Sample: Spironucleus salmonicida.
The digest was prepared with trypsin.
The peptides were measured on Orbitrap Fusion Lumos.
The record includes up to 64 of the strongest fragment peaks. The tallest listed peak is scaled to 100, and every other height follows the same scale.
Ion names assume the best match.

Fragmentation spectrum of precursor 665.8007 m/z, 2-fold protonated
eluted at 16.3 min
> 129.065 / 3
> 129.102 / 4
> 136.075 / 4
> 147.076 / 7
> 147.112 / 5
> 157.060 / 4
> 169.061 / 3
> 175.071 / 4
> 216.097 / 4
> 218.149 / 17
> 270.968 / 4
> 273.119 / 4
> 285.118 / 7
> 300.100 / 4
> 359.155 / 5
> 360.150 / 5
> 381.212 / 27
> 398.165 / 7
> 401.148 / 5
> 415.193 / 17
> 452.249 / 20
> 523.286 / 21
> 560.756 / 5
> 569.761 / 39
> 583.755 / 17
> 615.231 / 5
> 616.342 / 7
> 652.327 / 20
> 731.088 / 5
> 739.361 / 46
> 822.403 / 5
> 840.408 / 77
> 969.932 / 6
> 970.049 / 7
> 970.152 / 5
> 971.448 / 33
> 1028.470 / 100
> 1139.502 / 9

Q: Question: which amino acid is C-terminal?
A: Lysine, written K.

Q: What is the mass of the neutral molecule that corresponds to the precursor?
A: 1329.587 Da, calculated as (m/z − 1.00728) × 2.

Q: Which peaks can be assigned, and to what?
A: 129.102 is y1-H2O | 136.075 is imm Y | 147.076 is a2 | 147.112 is y1 | 157.060 is b2-H2O | 175.071 is b2 | 216.097 is int SQ | 218.149 is y2 | 273.119 is int SQG | 285.118 is b3-H2O | 359.155 is int SEAA | 360.150 is b4 | 381.212 is y3 | 452.249 is y4 | 523.286 is y5 | 569.761 is y11-H2O++ | 652.327 is y6 | 739.361 is y7 | 822.403 is y8-H2O | 840.408 is y8 | 971.448 is y9 | 1028.470 is y10 | 1139.502 is y11-NH3

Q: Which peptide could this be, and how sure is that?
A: {"SSQGMTSEAAYAK": 0.99}

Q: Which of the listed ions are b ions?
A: b2 and b4.